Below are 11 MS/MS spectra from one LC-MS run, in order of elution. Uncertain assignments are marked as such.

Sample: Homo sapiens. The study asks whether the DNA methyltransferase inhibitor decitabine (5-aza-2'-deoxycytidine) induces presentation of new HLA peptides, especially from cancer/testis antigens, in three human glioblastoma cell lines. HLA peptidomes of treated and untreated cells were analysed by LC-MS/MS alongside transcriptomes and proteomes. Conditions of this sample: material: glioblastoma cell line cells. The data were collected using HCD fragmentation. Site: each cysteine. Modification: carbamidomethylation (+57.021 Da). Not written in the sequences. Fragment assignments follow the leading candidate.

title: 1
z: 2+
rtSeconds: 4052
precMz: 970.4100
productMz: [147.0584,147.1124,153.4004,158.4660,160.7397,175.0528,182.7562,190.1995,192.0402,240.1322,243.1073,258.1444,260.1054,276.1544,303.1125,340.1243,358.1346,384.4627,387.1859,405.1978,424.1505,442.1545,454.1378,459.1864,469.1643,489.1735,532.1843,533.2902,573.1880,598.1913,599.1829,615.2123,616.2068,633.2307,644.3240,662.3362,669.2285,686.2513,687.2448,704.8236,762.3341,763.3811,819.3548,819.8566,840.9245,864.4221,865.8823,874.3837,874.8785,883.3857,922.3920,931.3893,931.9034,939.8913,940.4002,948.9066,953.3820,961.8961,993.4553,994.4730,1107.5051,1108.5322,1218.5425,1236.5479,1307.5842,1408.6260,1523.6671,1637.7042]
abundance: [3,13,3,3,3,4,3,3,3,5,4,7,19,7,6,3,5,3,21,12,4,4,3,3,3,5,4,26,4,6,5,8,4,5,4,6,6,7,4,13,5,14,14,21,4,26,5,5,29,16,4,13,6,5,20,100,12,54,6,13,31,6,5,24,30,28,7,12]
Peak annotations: 147.1124 (y1 +K), 276.1544 (y2 +E), 405.1978 (y3 +E), 533.2902 (y4 +K), 662.3362 (y5 +E), 763.3811 (y6 +T), 864.4221 (y7 +T), 993.4553 (y8 +E), 1107.5051 (y9 +N), 1236.5479 (y10 +E), 1307.5842 (y11 +A), 1408.6260 (y12 +T), 704.8236 (y12 2+), 1523.6671 (y13 +D), 762.3341 (y13 2+), 1637.7042 (y14 +N), 819.3548 (y14 2+), 883.3857 (y15 2+ +Q), 175.0528 (b1 +[Carbamyl]-M), 303.1125 (b2 +Q), 532.1843 (b4 +ND), 633.2307 (b5 +T), 258.1444 (y2-H2O), 387.1859 (y3-H2O), 644.3240 (y5-H2O), 1218.5425 (y10-H2O), 874.3837 (y15-H2O 2+), 874.8785 (y15-NH3 2+), 615.2123 (b5-H2O), 616.2068 (b5-NH3), 686.2513 (b6-H2O), 687.2448 (b6-NH3), 147.0584 (a1), 961.8961 (precursor-NH3 2+), 243.1073 (internal QN), 358.1346 (internal QND), 819.8566 (y14 2+ M+1)
Candidate: [Carbamyl]-MQNDTAENETTEKEEK
Conf.: near certain
Alternatives: none close
Share of listed intensity explained: 64%

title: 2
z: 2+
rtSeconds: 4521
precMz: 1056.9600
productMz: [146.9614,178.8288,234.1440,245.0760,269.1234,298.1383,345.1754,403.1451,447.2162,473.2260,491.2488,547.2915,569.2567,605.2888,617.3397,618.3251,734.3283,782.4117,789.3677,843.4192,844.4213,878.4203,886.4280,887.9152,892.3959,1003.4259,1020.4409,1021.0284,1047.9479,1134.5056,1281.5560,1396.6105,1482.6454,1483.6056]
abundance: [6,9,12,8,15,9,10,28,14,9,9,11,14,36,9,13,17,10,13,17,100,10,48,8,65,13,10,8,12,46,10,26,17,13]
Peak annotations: 234.1440 (y2 +SK), 491.2488 (y4 +EQ), 605.2888 (y5 +N), 734.3283 (y6 +E), 892.3959 (y8 +GT), 1020.4409 (y9 +Q), 1134.5056 (y10 +N), 1281.5560 (y11 +F), 1482.6454 (y13 +SN), 345.1754 (y3-NH3), 473.2260 (y4-H2O), 1003.4259 (y9-NH3), 298.1383 (b3-H2O), 1047.9479 (precursor-NH3 2+), 245.0760 (internal DE), 403.1451 (internal SDEA)
Candidate: ISDEANSNFNQGTENEQSK as its M+1 isotope
Conf.: very likely
Alternatives: none close
Share of listed intensity explained: 47%

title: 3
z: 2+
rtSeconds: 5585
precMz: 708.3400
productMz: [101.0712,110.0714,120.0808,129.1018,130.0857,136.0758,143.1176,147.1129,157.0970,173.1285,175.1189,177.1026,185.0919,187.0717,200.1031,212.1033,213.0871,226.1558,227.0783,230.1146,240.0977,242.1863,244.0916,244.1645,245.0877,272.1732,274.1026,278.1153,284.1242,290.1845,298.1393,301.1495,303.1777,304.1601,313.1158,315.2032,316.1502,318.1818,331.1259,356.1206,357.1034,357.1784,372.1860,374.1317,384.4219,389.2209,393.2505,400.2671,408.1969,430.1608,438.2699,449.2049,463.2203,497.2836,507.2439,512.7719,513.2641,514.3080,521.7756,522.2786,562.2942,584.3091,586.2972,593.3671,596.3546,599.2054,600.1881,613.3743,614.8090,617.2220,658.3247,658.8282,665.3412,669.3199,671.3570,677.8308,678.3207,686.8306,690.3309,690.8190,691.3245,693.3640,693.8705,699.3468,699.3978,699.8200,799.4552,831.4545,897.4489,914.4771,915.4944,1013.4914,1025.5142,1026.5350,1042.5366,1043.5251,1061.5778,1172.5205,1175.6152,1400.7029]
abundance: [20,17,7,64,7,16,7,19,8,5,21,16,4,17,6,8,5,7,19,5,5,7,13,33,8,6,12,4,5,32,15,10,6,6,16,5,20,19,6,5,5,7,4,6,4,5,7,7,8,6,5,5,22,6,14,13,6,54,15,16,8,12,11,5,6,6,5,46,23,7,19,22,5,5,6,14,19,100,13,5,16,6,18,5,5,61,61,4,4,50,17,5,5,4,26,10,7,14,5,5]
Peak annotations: 147.1129 (y1 +K), 244.1645 (y2 +P), 400.2671 (y3 +R), 514.3080 (y4 +N), 613.3743 (y5 +V), 799.4552 (y6 +W), 914.4771 (y7 +D), 1042.5366 (y8 +Q), 521.7756 (y8 2+), 586.2972 (y9 2+ +E), 614.8090 (y10 2+ +G), 658.3247 (y11 2+ +S), 245.0877 (b3 +[Carbamyl]-GSG), 374.1317 (b4 +E), 617.2220 (b6 +QD), 1172.5205 (b10), 129.1018 (y1-H2O), 130.0857 (y1-NH3), 226.1558 (y2-H2O), 497.2836 (y4-NH3), 596.3546 (y5-NH3), 897.4489 (y7-NH3), 1025.5142 (y8-NH3), 512.7719 (y8-H2O 2+), 513.2641 (y8-NH3 2+), 227.0783 (b3-H2O), 356.1206 (b4-H2O), 599.2054 (b6-H2O), 600.1881 (b6-NH3), 699.8200 (precursor-NH3 2+), 274.1026 (internal SGE), 430.1608 (internal GEQD), 101.0712 (Imm-Q), 522.2786 (y8 2+ M+1), 658.8282 (y11 2+ M+1)
Candidate: [Carbamyl]-GSGEQDWVNRPK
Conf.: very likely
Alternatives: none close
Share of listed intensity explained: 49%

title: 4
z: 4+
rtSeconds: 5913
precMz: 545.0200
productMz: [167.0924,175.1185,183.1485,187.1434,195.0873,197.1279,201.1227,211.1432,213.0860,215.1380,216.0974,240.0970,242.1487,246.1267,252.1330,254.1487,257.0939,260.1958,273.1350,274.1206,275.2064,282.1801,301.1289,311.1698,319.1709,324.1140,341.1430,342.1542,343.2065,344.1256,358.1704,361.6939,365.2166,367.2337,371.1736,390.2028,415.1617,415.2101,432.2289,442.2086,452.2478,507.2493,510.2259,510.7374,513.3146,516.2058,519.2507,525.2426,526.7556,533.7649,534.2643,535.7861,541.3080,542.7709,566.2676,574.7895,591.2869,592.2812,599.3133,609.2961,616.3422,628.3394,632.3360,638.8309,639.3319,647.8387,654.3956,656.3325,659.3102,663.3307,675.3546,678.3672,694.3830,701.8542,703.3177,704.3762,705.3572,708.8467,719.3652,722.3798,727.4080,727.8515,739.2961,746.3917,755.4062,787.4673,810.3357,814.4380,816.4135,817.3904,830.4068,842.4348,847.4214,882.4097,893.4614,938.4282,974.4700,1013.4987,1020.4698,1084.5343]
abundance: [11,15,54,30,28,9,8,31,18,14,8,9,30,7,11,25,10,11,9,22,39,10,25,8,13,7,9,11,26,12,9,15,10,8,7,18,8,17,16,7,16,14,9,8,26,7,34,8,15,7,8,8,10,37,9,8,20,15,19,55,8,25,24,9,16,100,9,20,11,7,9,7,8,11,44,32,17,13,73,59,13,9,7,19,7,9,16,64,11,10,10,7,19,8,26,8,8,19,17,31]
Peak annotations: 275.2064 (y2 +KK), 656.3325 (y5 +HED), 755.4062 (y6 +V), 842.4348 (y7 +S), 1013.4987 (y9 +GN), 507.2493 (y9 2+), 1084.5343 (y10 +A), 542.7709 (y10 2+), 599.3133 (y11 2+ +L), 647.8387 (y12 2+ +P), 432.2289 (y12 3+), 727.8515 (y13 2+ +C), 358.1704 (b3 +QQT), 609.2961 (b6 +PPG), 722.3798 (b7 +L), 882.4097 (b8 +C), 533.7649 (y10-H2O 2+), 638.8309 (y12-H2O 2+), 240.0970 (b2-NH3), 341.1430 (b3-NH3), 534.2643 (b5-H2O), 591.2869 (b6-H2O), 704.3762 (b7-H2O), 705.3572 (b7-NH3), 694.3830 (a7), 242.1487 (internal LAG), 252.1330 (internal PPG), 282.1801 (internal PLA), 365.2166 (internal PPGL), 371.1736 (internal LCP), 442.2086 (internal CPLA), 510.2259 (internal HEDK), 639.3319 (y12-H2O 2+ M+1)
Candidate: QQTPPGLCPLAGNSVHEDKK as its M+1 isotope
Conf.: very likely
Alternatives: none close
Share of listed intensity explained: 37%

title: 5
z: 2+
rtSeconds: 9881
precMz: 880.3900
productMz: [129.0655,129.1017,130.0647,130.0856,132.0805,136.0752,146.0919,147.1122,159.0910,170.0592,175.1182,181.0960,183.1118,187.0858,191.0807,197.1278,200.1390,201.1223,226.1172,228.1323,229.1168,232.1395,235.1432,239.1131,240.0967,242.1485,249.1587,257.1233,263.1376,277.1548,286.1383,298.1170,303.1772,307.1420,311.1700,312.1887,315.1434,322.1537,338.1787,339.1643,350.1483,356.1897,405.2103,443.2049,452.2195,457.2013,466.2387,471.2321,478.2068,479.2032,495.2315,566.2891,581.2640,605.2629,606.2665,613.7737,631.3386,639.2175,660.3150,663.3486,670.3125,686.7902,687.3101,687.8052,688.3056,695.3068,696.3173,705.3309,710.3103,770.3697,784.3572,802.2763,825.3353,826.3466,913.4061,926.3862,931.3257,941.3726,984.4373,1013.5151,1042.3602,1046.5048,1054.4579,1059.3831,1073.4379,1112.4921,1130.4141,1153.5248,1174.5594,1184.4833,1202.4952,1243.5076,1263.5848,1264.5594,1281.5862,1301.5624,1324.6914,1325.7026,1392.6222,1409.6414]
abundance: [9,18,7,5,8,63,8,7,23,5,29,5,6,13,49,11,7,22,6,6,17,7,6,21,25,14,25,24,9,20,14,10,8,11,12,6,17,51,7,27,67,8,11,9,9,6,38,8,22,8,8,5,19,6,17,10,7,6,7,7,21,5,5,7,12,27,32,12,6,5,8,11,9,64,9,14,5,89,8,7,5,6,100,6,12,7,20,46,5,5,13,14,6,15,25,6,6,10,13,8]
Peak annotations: 175.1182 (y1 +R), 303.1772 (y2 +Q), 466.2387 (y3 +Y), 581.2640 (y4 +D), 695.3068 (y5 +N), 826.3466 (y6 +M), 941.3726 (y7 +D), 1054.4579 (y8 +I), 1153.5248 (y9 +V), 1281.5862 (y10 +Q), 1409.6414 (y11 +Q), 350.1483 (b2 +YW), 478.2068 (b3 +Q), 606.2665 (b4 +Q), 705.3309 (b5 +V), 1264.5594 (y10-NH3), 1392.6222 (y11-NH3), 696.3173 (y11-H2O 2+), 688.3056 (b5-NH3), 322.1537 (a2), 200.1390 (internal QV-CO), 201.1223 (internal ID-CO), 228.1323 (internal QV), 229.1168 (internal ID), 257.1233 (internal QQ), 315.1434 (internal WQ), 356.1897 (internal QQV), 443.2049 (internal WQQ), 136.0752 (Imm-Y), 159.0910 (Imm-W)
Candidate: YWQQVIDMNDYQR as its M+1 isotope
Conf.: very likely
Alternatives: none close
Share of listed intensity explained: 56%

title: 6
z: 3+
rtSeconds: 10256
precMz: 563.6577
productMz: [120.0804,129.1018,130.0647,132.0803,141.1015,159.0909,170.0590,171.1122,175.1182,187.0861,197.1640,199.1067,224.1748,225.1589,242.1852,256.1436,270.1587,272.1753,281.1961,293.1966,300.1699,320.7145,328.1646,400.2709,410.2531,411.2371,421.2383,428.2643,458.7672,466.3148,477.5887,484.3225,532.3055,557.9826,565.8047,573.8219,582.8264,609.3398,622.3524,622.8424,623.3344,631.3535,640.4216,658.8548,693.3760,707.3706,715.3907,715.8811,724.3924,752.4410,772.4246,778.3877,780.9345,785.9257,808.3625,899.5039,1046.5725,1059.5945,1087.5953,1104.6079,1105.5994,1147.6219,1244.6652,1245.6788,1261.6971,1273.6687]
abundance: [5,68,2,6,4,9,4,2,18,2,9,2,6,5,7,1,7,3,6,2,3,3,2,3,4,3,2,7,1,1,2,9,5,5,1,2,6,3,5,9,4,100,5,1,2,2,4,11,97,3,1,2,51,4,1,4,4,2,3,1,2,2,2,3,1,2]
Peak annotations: 175.1182 (y1 +R), 484.3225 (y4 +PLV), 640.4216 (y5 +R), 320.7145 (y5 2+), 458.7672 (y7 2+ +FE), 532.3055 (y8 2+ +F), 582.8264 (y9 2+ +T), 1261.6971 (y10 +P), 631.3535 (y10 2+), 421.2383 (y10 3+), 724.3924 (y11 2+ +W), 780.9345 (y12 2+ +L), 242.1852 (b2 +KL), 428.2643 (b3 +W), 466.3148 (y4-H2O), 752.4410 (y6-NH3), 899.5039 (y7-NH3), 1046.5725 (y8-NH3), 1147.6219 (y9-NH3), 573.8219 (y9-H2O 2+), 1244.6652 (y10-NH3), 622.3524 (y10-H2O 2+), 622.8424 (y10-NH3 2+), 715.3907 (y11-H2O 2+), 715.8811 (y11-NH3 2+), 772.4246 (y12-NH3 2+), 224.1748 (b2-H2O), 225.1589 (b2-NH3), 410.2531 (b3-H2O), 411.2371 (b3-NH3), 609.3398 (b5-NH3), 400.2709 (a3), 557.9826 (precursor-NH3 3+), 171.1122 (internal PT-CO), 199.1067 (internal PT), 272.1753 (internal LW-CO), 300.1699 (internal LW), 778.3877 (internal PTFFER), 120.0804 (Imm-F), 159.0909 (Imm-W), 1245.6788 (y10-NH3 M+1)
Candidate: KLWPTFFERPLVR
Conf.: near certain
Alternatives: none close
Share of listed intensity explained: 75%

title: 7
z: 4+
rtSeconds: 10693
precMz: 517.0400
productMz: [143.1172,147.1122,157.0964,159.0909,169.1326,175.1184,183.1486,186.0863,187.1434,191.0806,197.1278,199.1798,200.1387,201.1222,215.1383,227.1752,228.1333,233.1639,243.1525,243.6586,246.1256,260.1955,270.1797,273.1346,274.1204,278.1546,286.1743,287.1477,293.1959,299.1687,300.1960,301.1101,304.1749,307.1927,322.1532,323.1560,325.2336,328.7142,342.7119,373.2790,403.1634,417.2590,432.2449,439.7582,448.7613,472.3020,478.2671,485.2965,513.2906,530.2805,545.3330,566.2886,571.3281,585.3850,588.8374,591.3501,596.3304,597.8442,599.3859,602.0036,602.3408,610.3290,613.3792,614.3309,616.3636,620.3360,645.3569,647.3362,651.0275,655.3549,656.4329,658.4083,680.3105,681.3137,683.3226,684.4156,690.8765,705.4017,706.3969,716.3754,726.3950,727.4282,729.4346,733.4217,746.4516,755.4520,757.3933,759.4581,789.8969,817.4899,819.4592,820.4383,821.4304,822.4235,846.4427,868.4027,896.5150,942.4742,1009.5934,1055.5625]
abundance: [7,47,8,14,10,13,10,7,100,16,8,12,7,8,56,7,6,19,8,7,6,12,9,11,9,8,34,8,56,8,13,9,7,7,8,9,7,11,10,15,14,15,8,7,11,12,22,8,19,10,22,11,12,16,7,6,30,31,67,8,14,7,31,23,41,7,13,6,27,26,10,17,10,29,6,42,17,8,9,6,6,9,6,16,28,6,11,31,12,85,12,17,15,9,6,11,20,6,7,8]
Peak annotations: 147.1122 (y1 +K), 260.1955 (y2 +L), 373.2790 (y3 +L), 187.1434 (y3 2+), 658.4083 (y6 +LGD), 759.4581 (y7 +T), 896.5150 (y8 +H), 448.7613 (y8 2+), 1009.5934 (y9 +L), 597.8442 (y11 2+ +GQ), 655.3549 (y12 2+ +D), 690.8765 (y13 2+ +A), 726.3950 (y14 2+ +A), 602.0036 (y17 3+ +RPV), 651.0275 (y18 3+ +F), 417.2590 (b3 +LFR), 613.3792 (b5 +PV), 307.1927 (b5 2+), 684.4156 (b6 +A), 342.7119 (b6 2+), 755.4520 (b7 +A), 1055.5625 (b10 +DGQ), 846.4427 (b16 2+), 439.7582 (y8-H2O 2+), 588.8374 (y11-H2O 2+), 233.1639 (a2), 585.3850 (a5), 299.1687 (internal GQL), 301.1101 (internal DGQ), 602.3408 (y17 3+ M+1)
Candidate: LFRPVAADGQLHTLGDLLK as its M+1 isotope
Conf.: very likely
Alternatives: none close
Share of listed intensity explained: 35%

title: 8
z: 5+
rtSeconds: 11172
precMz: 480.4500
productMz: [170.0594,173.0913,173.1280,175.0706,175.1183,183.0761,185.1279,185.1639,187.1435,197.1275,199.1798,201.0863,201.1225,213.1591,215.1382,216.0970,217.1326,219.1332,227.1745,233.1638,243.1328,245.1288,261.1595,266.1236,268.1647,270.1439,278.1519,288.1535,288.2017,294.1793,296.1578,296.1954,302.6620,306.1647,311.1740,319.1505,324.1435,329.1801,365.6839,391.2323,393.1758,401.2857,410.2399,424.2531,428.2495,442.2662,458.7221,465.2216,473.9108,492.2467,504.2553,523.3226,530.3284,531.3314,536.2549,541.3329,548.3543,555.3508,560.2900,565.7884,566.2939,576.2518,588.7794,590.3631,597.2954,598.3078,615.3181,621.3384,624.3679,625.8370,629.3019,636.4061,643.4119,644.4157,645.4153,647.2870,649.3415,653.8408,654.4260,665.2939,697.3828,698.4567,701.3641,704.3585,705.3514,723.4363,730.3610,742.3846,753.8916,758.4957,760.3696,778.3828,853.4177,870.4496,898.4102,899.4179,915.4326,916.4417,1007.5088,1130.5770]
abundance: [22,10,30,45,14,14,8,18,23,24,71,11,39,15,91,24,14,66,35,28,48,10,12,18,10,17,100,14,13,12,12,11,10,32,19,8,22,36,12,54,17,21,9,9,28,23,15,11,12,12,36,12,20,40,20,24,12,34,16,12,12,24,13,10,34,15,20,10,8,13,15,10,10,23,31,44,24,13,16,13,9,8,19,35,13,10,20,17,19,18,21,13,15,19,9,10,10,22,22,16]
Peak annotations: 278.1519 (y2 +MK), 393.1758 (y3 +D), 492.2467 (y4 +V), 629.3019 (y5 +H), 742.3846 (y6 +L), 870.4496 (y7 +Q), 1007.5088 (y8 +H), 504.2553 (y8 2+), 597.2954 (y9 2+ +W), 653.8408 (y10 2+ +L), 704.3585 (y11 2+ +T), 753.8916 (y12 2+ +V), 243.1328 (b2 +LE), 778.3828 (b7), 853.4177 (y7-NH3), 588.7794 (y9-NH3 2+), 296.1578 (b3-H2O), 760.3696 (b7-H2O), 215.1382 (a2), 465.2216 (internal AQHQ)
Candidate: LEAQHQALVTLWHQLHVDMK as its M+1 isotope
Conf.: likely
Alternatives: LEAQHQ[Deamidated]ALVTLWHQLHVDMK [long shot]; LEAQ[Deamidated]HQALVTLWHQLHVDMK [long shot]

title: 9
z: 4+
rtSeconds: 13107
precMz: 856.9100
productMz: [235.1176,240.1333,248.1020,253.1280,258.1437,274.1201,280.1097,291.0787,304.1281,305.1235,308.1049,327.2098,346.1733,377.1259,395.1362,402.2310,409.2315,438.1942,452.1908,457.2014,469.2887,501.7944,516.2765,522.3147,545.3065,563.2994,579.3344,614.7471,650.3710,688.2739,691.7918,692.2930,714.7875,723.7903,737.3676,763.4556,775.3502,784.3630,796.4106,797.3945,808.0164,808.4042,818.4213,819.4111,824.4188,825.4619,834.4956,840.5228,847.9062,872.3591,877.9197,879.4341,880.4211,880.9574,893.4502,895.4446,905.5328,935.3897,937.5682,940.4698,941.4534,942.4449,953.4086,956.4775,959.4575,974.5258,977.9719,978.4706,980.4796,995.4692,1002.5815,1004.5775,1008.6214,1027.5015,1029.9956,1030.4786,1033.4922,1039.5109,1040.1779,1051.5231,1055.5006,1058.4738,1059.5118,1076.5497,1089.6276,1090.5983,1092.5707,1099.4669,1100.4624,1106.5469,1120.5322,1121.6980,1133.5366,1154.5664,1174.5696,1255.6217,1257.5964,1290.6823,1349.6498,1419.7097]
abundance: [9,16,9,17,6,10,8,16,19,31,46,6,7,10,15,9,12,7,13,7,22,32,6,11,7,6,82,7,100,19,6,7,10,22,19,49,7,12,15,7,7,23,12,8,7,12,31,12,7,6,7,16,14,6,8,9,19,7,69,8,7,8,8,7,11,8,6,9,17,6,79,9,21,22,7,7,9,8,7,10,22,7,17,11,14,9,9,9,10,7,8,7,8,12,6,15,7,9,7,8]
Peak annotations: 253.1280 (y2 +PH), 409.2315 (y3 +R), 522.3147 (y4 +L), 579.3344 (y5 +G), 650.3710 (y6 +A), 763.4556 (y7 +L), 834.4956 (y8 +A), 905.5328 (y9 +A), 1002.5815 (y10 +P), 501.7944 (y10 2+), 1089.6276 (y11 +S), 545.3065 (y11 2+), 1290.6823 (y13 +SN), 1419.7097 (y14 +E), 824.4188 (y16 2+ +EV), 880.9574 (y17 2+ +L), 1039.5109 (y29 3+), 308.1049 (b2 +FC), 395.1362 (b3 +S), 953.4086 (b16 2+), 235.1176 (y2-H2O), 377.1259 (b3-H2O), 1058.4738 (b18-H2O 2+), 280.1097 (a2), 240.1333 (internal PAA), 457.2014 (internal NENV)
Candidate: FCSFDGANENVWHVLEVESNSPAALAGLRPH as its M+1 isotope
Conf.: very likely
Alternatives: none close
Share of listed intensity explained: 42%

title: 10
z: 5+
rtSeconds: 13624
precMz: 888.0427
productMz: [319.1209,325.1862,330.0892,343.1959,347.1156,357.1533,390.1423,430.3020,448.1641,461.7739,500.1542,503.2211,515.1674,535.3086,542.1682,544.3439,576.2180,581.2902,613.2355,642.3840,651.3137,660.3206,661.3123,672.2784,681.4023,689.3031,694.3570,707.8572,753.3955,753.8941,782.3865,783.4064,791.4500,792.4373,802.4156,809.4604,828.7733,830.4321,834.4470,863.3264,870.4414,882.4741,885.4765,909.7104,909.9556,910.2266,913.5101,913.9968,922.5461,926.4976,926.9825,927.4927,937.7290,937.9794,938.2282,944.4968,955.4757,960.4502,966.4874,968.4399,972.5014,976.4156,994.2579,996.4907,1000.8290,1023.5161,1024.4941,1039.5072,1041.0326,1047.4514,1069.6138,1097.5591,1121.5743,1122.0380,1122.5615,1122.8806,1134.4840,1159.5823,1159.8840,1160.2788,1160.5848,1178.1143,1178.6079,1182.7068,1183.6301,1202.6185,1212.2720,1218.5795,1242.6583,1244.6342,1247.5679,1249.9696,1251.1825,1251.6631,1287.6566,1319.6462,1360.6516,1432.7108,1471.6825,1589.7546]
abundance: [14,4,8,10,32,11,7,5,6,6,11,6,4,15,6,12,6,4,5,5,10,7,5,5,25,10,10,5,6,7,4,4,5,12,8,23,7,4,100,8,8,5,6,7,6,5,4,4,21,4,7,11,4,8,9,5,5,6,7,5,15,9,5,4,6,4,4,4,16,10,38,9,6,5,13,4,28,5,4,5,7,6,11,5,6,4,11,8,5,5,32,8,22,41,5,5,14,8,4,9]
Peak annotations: 430.3020 (y4), 544.3439 (y5 +N), 681.4023 (y6 +H), 809.4604 (y7 +Q), 922.5461 (y8 +I), 461.7739 (y8 2+), 1069.6138 (y9 +F), 535.3086 (y9 2+), 1182.7068 (y10 +I), 642.3840 (y11 2+ +T), 830.4321 (y14 2+ +TCD), 972.5014 (y17 2+ +GNL), 1041.0326 (y18 2+ +H), 694.3570 (y18 3+), 1097.5591 (y19 2+ +I), 1251.1825 (y22 2+ +PPI), 834.4470 (y22 3+), 1000.8290 (y26 3+), 1159.5823 (y30 3+), 1212.2720 (y32 3+ +SA), 1249.9696 (y33 3+ +L), 1287.6566 (y34 3+ +I), 347.1156 (b2 +WC), 448.1641 (b3 +T), 576.2180 (b4 +Q), 689.3031 (b5 +I), 960.4502 (b8 +LSA), 1160.5848 (b10 +LS), 968.4399 (b16 2+), 1122.0380 (b19 2+ +PPI), 792.4373 (y7-NH3), 1242.6583 (y22-NH3 2+), 672.2784 (b5-NH3), 319.1209 (a2), 661.3123 (a5), 325.1862 (internal TQI-H2O), 343.1959 (internal TQI), 390.1423 (internal CTQ), 500.1542 (internal HSCD)
Candidate: WCTQILSALSYLHSCDPPIIHGNLTCDTIFIQHNGLIK
Conf.: near certain
Alternatives: none close
Share of listed intensity explained: 52%

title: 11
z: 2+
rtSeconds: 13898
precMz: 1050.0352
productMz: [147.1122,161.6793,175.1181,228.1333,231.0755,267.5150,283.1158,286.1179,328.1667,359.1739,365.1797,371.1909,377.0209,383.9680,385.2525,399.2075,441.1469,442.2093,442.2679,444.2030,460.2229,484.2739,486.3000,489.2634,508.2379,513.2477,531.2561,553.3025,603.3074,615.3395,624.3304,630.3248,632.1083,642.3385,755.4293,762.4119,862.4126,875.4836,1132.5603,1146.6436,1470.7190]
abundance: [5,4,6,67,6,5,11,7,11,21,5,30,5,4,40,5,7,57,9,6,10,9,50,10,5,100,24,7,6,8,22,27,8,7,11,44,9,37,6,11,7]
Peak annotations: 175.1181 (y1 +R), 385.2525 (y3 +PL), 486.3000 (y4 +T), 615.3395 (y5 +E), 762.4119 (y6 +F), 875.4836 (y7 +I), 1146.6436 (y10 +SAI), 228.1333 (b2 +[Carbamyl]-AL), 359.1739 (b3 +M), 460.2229 (b4 +T), 531.2561 (b5 +A), 630.3248 (b6 +V), 442.2093 (b4-H2O), 513.2477 (b5-H2O)
Candidate: [Carbamyl]-ALMTAVCYSAIIFETPLR
Conf.: near certain
Alternatives: none close
Share of listed intensity explained: 69%